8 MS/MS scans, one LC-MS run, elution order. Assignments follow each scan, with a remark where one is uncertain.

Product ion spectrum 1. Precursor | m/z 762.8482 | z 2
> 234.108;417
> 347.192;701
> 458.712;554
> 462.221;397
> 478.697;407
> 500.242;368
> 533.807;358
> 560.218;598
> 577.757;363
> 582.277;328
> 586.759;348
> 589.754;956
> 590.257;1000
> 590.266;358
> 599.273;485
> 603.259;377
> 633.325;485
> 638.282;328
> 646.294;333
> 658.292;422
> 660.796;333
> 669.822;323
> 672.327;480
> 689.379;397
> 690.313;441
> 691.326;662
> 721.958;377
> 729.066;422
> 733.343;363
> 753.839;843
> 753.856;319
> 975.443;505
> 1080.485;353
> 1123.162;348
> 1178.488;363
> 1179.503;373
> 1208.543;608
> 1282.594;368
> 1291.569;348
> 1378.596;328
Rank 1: STQQMKTEEDLSQ (probable, 90%)
Calculated monoisotopic mass: 1523.6774 Da | Mass error: +2.9 ppm | Observed mass: 1523.682 Da
Fragment annotation:
234.11 y2
347.19 y3
462.22 y4
1080.49 y9
1208.54 y10
1178.49 b10
589.75 b10^2+
1291.57 b11
646.29 b11^2+
1378.60 b12
458.71 b8-18^2+
753.84 p-18^2+
590.26 b10^2+ M+1

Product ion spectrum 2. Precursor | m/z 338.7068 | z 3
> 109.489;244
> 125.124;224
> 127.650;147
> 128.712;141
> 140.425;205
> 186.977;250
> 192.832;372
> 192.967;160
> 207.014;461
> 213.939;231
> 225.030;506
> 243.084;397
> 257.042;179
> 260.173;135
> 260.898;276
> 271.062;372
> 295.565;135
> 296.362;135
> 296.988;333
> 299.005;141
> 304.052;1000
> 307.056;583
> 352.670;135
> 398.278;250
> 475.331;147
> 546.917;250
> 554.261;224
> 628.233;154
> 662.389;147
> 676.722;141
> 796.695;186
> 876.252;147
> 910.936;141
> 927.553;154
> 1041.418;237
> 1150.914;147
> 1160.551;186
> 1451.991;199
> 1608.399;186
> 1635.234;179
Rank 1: no confident match
Observed mass: 1013.099 Da

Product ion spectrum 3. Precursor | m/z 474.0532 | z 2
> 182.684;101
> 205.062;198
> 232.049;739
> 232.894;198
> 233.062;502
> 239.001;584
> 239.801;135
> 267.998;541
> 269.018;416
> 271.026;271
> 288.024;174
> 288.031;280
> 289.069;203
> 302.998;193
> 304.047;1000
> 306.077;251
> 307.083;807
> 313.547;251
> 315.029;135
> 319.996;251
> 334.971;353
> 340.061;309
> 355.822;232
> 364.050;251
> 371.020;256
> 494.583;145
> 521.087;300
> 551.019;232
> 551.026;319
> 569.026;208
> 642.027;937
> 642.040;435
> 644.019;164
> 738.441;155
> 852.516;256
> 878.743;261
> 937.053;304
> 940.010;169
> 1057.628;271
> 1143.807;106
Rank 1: no peptide assigned
Observed mass: 946.092 Da

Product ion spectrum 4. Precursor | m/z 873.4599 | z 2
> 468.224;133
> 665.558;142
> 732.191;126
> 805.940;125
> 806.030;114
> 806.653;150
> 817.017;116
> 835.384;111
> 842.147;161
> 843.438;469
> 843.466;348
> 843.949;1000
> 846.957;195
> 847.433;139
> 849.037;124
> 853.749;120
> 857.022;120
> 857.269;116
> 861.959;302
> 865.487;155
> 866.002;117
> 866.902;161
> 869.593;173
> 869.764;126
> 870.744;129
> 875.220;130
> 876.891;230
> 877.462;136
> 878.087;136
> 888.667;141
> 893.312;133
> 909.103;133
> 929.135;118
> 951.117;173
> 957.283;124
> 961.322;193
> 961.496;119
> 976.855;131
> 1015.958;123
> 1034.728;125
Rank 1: unassigned
Observed mass: 1744.905 Da

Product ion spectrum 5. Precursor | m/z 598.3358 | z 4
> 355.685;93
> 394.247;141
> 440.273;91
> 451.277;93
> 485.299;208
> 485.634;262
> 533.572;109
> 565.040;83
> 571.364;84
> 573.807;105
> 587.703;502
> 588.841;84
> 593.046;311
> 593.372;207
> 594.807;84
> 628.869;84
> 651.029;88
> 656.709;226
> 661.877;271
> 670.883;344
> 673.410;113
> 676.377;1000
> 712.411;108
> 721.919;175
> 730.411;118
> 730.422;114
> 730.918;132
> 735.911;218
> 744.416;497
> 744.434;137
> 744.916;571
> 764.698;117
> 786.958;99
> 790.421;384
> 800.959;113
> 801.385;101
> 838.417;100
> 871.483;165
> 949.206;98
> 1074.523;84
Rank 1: EHRILNGRPPLGFLNPRLYQ (probable, 90%)
Calculated monoisotopic mass: 2389.3131 Da | Mass error: +0.4 ppm | Observed mass: 2389.314 Da
Fragment annotation:
676.38 y5
790.42 y6
871.48 y15^2+
670.88 b12^2+
744.42 b13^2+
800.96 b14^2+
656.71 b17^3+
661.88 b12-18^2+
735.91 b13-17^2+
744.92 b13^2+ M+1

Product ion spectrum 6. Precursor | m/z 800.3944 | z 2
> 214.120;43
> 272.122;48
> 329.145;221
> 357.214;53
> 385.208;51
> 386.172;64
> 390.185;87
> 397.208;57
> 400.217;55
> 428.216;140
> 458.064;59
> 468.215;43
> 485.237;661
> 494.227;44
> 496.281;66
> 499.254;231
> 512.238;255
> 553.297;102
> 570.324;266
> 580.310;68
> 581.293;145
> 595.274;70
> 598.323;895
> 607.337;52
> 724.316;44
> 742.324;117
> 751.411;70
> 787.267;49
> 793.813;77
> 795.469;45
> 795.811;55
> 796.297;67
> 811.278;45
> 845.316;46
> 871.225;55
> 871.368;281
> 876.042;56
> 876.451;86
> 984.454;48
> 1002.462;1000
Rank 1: NVDVGIPLDGETEEL (probable, 90%)
Calculated monoisotopic mass: 1598.7675 Da | Mass error: +4.2 ppm | Protein: Myozenin-1 (Myoz1, Q9JK37) | Position in protein: 282-296 | Observed mass: 1598.774 Da
Fragment annotation:
390.19 y3
1002.46 y9
214.12 b2
329.15 b3
428.22 b4
485.24 b5
598.32 b6
984.45 y9-18
468.22 b5-17
580.31 b6-18
581.29 b6-17
400.22 a4
570.32 a6
385.21 int(DVGI)
512.24 int(PLDGE)

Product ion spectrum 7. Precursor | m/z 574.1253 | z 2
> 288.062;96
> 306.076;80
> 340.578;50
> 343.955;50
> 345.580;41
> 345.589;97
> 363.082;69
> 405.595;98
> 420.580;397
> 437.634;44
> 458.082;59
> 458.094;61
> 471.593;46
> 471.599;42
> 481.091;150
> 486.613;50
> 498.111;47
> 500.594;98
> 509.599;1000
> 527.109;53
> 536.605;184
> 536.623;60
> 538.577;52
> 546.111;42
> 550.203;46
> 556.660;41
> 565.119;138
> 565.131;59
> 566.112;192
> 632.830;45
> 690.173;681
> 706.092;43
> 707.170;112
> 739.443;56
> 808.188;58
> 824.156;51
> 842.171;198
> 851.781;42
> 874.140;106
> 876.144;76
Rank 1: no reliable match
Observed mass: 1146.236 Da

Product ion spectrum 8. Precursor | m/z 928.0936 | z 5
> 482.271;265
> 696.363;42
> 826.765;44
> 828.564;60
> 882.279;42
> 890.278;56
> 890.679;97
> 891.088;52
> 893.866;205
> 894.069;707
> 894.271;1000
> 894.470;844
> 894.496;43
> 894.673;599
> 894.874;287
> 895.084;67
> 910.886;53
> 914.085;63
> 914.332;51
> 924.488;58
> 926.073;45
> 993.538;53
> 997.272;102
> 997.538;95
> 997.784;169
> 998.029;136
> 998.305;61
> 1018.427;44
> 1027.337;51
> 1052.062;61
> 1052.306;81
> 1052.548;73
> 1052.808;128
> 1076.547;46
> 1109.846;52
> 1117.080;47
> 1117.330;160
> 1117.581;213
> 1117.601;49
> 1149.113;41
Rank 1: none found
Observed mass: 4635.432 Da

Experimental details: Species of origin: Mus musculus. Sample conditions: material: muscle; extract: endogenous peptide extract. No digest: the peptides were measured without adding a protease. The measurements were made on timsTOF HT.